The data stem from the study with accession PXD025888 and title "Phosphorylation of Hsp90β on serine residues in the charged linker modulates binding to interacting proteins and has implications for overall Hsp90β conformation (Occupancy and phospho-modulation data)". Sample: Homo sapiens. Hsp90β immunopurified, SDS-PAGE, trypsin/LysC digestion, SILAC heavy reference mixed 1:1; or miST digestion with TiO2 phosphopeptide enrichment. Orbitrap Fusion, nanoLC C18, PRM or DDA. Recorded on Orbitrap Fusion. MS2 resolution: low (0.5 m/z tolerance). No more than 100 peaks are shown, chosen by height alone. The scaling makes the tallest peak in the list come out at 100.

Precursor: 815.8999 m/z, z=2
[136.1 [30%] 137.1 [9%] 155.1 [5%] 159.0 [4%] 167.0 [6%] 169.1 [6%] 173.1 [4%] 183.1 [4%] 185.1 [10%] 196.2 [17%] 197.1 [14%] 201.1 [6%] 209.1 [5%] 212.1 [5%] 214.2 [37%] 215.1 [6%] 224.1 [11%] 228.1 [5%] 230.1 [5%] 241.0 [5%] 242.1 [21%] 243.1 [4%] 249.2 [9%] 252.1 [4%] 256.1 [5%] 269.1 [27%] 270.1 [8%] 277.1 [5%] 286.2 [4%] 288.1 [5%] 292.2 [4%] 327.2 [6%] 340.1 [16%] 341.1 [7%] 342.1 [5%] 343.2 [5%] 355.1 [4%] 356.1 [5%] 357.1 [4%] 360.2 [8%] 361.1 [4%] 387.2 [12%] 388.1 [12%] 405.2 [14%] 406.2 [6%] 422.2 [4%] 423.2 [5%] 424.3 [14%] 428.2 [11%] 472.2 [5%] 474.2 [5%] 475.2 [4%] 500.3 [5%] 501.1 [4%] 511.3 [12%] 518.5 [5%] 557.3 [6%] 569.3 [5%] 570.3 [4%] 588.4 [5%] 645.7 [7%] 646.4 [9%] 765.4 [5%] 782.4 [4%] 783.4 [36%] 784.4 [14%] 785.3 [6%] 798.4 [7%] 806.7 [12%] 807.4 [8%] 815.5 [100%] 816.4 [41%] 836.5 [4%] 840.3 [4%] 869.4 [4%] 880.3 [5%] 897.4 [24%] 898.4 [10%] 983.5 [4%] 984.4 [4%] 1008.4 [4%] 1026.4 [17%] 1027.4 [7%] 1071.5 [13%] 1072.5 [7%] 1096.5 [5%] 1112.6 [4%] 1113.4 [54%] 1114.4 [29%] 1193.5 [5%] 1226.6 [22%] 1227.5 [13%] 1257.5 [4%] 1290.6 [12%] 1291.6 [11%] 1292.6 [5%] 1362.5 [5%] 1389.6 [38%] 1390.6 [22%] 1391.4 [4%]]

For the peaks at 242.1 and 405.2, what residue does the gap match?
The peaks are 163.1 apart, matching tyrosine (Y) with residue mass 163.1.

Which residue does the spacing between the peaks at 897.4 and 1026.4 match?
Peak-to-peak difference 129.0; matches glutamate (E), residue mass 129.0.

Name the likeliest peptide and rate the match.
QIYLSENPEETAAR[+10.0083]
Confidence: secure
Next best: -

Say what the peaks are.
- 136.1: immonium Y
- 167.0: y1-H2O
- 185.1: y1
- 214.2: a2
- 224.1: b2-H2O
- 242.1: b2
- 256.1: y2
- 327.2: y3
- 387.2: b3-H2O
- 405.2: b3
- 428.2: y4
- 500.3: b4-H2O
- 557.3: y5
- 765.4: y7-H2O
- 783.4: y7
- 784.4: y7 13C
- 880.3: y8-NH3
- 897.4: y8
- 898.4: y8 13C
- 1008.4: y9-H2O
- 1026.4: y9
- 1027.4: y9 13C
- 1096.5: y10-NH3
- 1113.4: y10
- 1114.4: y10 13C
- 1226.6: y11
- 1227.5: y11 13C
- 1389.6: y12
- 1390.6: y12 13C

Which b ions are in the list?
b2 and b3.

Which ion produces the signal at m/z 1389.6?
m/z 1389.6 is assigned as y12, that is, the last 12 residues (YLSENPEETAAR), charge 1+.